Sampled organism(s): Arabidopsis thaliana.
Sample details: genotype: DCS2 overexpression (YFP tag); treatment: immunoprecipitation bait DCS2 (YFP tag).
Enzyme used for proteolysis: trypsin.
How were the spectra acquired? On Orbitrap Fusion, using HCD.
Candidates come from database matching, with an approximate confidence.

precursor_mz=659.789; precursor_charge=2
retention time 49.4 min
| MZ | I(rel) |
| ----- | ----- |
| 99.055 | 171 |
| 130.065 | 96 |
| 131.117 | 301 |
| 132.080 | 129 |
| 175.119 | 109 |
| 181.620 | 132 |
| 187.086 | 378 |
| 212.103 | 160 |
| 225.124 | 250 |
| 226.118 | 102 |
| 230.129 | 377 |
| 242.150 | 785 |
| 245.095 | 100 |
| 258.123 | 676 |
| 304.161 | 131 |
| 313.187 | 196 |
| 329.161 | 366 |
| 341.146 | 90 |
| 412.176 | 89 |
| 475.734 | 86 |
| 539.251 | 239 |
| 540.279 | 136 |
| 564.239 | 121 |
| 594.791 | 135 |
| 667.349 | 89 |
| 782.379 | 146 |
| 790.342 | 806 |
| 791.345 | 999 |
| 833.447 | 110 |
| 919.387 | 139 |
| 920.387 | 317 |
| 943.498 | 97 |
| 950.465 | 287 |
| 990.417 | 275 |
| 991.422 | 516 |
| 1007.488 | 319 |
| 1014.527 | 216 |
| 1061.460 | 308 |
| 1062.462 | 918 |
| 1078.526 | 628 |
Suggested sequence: AWAAEPEMEER
Confidence in the match: very high
PTMs: none
Share of listed intensity explained: 29%
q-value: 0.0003
Neutral mass: 1317.563 Da
Order taken from the database: A1-W2, P6-E7, M8-E9
Fragment assignments: {"175.119": "y1", "230.129": "a2", "258.123": "b2", "304.161": "y2", "329.161": "b3", "564.239": "y4", "790.342": "y6", "919.387": "y7", "990.417": "y8", "1061.460": "y9"}